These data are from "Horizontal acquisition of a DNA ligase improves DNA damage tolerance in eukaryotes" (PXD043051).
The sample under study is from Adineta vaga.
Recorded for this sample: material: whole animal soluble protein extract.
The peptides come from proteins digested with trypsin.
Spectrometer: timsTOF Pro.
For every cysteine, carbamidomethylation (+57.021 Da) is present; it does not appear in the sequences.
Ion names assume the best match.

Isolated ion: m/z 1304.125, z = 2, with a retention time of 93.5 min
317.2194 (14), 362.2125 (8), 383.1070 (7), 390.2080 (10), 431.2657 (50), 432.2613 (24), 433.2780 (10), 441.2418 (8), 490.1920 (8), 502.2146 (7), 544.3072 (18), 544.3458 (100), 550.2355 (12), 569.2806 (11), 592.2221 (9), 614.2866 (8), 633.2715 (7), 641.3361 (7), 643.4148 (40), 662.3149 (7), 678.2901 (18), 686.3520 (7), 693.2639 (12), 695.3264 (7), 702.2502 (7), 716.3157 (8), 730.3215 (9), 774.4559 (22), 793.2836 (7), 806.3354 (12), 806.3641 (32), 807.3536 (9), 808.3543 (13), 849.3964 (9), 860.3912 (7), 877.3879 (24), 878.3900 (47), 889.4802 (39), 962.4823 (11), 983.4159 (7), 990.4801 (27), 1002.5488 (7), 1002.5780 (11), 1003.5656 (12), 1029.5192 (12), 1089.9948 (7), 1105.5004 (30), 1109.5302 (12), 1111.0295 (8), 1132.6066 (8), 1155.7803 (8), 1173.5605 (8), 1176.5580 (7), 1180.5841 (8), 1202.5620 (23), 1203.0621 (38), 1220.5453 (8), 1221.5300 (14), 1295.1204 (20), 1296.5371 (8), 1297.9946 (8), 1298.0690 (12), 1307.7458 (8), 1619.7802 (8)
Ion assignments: y3 +IGK at 317.22, y4 +N at 431.27, y5 +I at 544.35, y6 +V at 643.41, y7 +M at 774.46, y8 +D at 889.48, y9 +I at 1002.58, y19^2 at 1029.52, y20^2 +C at 1109.53, b3 +LFE at 390.21, b4 +C at 550.24, b5 +Q at 678.29, b6 +Q at 806.36, b7 +A at 877.39, b8 +L at 990.48, b9 +N[Deamidated] at 1105.50, b10 +D at 1220.55, a3 at 362.21, a7 at 849.40, a8 at 962.48, parent-H2O^2 at 1295.12
Suggested sequence: LFECQQALN[Deamidated]DGAQEIDMVINIGK 90%
Modifications: deamidation on N9; Molecular formula: C111H179N29O39S2; Calculated monoisotopic mass: 2606.2356 Da; Backbone bonds with an ion: 15 of 22; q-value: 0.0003; Protein match: deoxyribose-phosphate aldolase (BJG266_LOCUS12616, A0A818XPU5); Position in protein: 72-94; Precursor neutral mass: 2606.235 Da; Order not fixed by the main ion series: L1-E3, G11-E14, I21-K23